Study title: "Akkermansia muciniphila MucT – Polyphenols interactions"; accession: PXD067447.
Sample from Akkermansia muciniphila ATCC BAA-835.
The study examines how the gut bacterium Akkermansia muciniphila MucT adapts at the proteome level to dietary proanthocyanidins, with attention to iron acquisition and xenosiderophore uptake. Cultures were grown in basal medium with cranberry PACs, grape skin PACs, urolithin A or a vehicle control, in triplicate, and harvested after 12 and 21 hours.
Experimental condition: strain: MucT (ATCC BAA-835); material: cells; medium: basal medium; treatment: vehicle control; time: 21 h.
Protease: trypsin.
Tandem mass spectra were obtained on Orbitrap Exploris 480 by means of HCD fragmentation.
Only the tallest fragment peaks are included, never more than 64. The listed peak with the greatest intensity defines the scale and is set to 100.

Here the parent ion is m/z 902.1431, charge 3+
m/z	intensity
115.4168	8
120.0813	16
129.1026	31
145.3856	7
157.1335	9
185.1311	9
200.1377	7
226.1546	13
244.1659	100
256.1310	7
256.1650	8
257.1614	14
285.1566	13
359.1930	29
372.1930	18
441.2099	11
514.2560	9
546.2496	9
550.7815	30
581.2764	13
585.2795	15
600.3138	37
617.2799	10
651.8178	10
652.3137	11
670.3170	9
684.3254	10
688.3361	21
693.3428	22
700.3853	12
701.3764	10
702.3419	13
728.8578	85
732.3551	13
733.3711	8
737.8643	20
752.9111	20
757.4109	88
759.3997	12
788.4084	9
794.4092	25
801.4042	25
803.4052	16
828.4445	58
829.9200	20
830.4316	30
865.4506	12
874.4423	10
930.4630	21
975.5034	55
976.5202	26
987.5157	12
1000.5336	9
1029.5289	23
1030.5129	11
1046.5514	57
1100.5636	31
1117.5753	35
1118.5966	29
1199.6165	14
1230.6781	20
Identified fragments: 120.0813: immonium F, 129.1026: y1-H2O+, 226.1546: y2-H2O+, 244.1659: y2+, 256.1650: internal AAL, 257.1614: a4+, 285.1566: b4+, 359.1930: y3+, 372.1930: b5+, 441.2099: b6-H2O+, 546.2496: b7+, 550.7815: y11-NH3++, 617.2799: b8+, 670.3170: b9-H2O+, 688.3361: b9+, 700.3853: y6+, 757.4109: y7+, 794.4092: y16-NH3++, 801.4042: b10+, 828.4445: y8+, 829.9200: y17-NH3++, 930.4630: b11+, 975.5034: y9+, 1000.5336: y20-NH3++, 1029.5289: b12+, 1046.5514: y10+, 1100.5636: b13+, 1117.5753: y11+, 1199.6165: b14+, 1230.6781: y12+
Ranking:
  GGGLSSSAALEVAVCTALAAFAGVEIDPK (strong)
Backbone bonds with an ion: 19 of 28
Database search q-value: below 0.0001
Source protein: Galactokinase (Amuc_0969, B2UQR6)
Protein positions: 128-156
Taxon: Akkermansia muciniphila
Precursor neutral mass: 2703.407 Da
Order not shown by the fragments: G1-L4, C15-A17, V24-I26, P28-K29